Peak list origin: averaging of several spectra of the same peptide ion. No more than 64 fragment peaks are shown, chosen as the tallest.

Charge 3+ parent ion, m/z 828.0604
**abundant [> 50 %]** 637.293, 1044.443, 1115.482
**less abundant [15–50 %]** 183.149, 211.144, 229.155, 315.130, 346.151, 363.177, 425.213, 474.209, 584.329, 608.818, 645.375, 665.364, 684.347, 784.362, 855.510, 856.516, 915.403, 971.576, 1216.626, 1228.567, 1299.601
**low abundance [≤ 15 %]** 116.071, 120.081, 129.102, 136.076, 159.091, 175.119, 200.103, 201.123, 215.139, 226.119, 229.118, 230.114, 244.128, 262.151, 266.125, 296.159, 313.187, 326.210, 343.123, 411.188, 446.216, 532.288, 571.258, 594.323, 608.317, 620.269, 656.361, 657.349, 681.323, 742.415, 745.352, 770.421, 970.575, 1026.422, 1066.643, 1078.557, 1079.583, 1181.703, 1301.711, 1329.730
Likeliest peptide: EN(+0.98)QLGQRLDQALAEMFPDYSR (good)
PTMs: deamidation on N2
Formula: C106H164N30O37S
Monoisotopic mass: 2481.1594 Da
Bond coverage: 10 of 20
Protein match: Ribosomal large subunit pseudouridine synthase D (rluD, P33643)
Position in protein: 13-33
Protein's organism: Escherichia coli
Explained peaks: 120.081 imm. F | 136.076 imm. Y | 175.119 y_1 | 200.103 int. QA | 201.123 int. LD-CO | 229.118 int. LD | 262.151 y_2 | 313.187 int. QAL | 315.130 int. DQA | 425.213 y_3 | 620.269 y_5-NH3 | 637.293 y_5 | 684.347 b_12(2+) | 784.362 y_6 | 915.403 y_7 | 1044.443 y_8 | 1115.482 y_9 | 1228.567 y_10 | 1299.601 y_11

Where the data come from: In terms of species, the sample is from Escherichia coli. Acquired with HCD fragmentation.